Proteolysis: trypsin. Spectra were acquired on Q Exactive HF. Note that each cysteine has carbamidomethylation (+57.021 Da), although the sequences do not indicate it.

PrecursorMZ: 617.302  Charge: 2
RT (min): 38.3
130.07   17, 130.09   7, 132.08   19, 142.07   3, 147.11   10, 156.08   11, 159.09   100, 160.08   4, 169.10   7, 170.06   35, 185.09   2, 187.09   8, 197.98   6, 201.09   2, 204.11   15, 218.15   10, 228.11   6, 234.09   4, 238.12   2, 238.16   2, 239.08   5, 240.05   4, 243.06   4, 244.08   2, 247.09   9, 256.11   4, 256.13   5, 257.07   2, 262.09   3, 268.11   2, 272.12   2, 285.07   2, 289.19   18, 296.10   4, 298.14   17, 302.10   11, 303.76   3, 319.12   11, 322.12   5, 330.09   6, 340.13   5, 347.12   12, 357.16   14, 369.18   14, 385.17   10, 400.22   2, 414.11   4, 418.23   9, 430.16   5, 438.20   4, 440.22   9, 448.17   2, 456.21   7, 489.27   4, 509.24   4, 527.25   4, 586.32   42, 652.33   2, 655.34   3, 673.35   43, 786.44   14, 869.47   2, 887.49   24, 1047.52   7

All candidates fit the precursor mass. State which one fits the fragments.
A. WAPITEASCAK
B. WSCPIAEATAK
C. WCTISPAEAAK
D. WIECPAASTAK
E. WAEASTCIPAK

C

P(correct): 0.99
Identified fragments:
y1-NH3+ 130.09
y1+ 147.11
imm. W 159.09
internal-PA 169.10
internal-SP 185.09
internal-AE 201.09
y2+ 218.15
internal-CT-CO 234.09
internal-SPA-H2O 238.12
internal-CT-H2O 244.08
internal-SPA 256.13
internal-CT 262.09
internal-AEA 272.12
y3+ 289.19
internal-PAE 298.14
a2+ 319.12
b2+ 347.12
internal-PAEA 369.18
internal-SPAE 385.17
y4-H2O+ 400.22
y4+ 418.23
b3-H2O+ 430.16
internal-PAEAA 440.22
b3+ 448.17
y5+ 489.27
y6+ 586.32
y7-H2O+ 655.34
y7+ 673.35
y8+ 786.44
y9-H2O+ 869.47
y9+ 887.49
y10+ 1047.52